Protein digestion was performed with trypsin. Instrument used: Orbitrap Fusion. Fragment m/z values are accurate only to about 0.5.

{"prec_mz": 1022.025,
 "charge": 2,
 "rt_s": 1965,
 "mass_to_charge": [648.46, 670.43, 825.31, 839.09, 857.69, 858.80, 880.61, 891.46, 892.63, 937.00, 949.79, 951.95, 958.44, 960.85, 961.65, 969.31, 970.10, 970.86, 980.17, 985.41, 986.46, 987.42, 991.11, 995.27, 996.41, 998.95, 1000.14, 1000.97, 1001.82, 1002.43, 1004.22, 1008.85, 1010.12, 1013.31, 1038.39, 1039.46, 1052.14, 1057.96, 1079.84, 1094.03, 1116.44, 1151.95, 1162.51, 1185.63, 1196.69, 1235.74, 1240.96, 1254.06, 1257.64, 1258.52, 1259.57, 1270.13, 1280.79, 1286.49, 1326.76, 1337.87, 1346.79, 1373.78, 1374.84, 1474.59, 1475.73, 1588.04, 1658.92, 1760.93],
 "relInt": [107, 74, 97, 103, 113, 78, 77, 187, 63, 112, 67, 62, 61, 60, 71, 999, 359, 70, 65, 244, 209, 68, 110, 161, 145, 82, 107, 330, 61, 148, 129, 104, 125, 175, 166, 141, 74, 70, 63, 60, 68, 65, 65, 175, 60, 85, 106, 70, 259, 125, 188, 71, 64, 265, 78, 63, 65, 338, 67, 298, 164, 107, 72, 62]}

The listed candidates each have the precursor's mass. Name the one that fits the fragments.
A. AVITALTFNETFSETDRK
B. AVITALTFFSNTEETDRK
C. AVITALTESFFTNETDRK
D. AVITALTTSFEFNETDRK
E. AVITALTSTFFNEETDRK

E, which is AVITALTSTFFNEETDRK. Count the b and y ions that match: 9 for A, 10 for B, 10 for C, 12 for D and 14 for E.

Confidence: 0.99
Annotated peaks: 648.46 is y5, 891.46 is y7, 1038.39 is y8, 1185.63 is y9, 1286.49 is y10, 1373.78 is y11, 1474.59 is y12, 1658.92 is y14, 880.61 is y15^2, 937.00 is y16^2, 670.43 is b7, 1013.31 is precursor-H2O^2, 892.63 is y7 iso1, 1374.84 is y11 iso1, 1475.73 is y12 iso1